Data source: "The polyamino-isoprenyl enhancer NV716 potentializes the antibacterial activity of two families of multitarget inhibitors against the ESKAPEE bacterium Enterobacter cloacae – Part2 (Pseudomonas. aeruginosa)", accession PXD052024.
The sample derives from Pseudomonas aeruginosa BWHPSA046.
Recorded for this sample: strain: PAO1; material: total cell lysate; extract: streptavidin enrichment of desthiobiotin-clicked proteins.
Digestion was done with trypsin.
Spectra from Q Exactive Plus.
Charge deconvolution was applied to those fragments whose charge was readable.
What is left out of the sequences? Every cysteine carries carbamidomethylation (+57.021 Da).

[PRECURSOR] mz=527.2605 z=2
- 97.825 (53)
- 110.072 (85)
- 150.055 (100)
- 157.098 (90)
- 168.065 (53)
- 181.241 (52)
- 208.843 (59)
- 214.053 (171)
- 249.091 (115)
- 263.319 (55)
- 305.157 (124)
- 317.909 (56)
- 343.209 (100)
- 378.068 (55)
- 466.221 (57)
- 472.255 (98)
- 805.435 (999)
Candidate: TM(ox)PVHEAPR [very strong]
Formula: C44H72N14O14S | Neutral mass: 1052.506 Da
Peak assignments:
y7 805.435
y5^2+ 305.157
b2 249.091
y3 343.209
y4 472.255
imm H 110.072